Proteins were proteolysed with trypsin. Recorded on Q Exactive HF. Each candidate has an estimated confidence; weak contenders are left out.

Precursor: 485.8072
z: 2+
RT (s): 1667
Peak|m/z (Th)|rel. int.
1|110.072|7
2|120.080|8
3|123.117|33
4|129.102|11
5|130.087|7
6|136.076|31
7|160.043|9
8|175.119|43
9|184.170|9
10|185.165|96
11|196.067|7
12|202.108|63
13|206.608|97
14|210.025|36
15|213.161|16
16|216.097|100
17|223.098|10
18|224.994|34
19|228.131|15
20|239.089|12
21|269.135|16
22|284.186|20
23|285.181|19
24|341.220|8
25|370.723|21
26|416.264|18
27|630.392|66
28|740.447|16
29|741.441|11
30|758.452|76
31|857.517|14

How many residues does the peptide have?
The peptide is 8 residues long.

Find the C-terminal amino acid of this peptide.
Arginine, symbol R.

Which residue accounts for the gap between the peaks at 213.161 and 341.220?
Difference 128.059, in line with glutamine (Q) (residue mass 128.059).

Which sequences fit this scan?
#1 IVQTLLQR 99%

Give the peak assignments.
mz,ion
175.119,y1
185.165,a2
213.161,b2
341.220,b3
370.723,y6-18^2
416.264,y3
630.392,y5
740.447,y6-18
758.452,y6
857.517,y7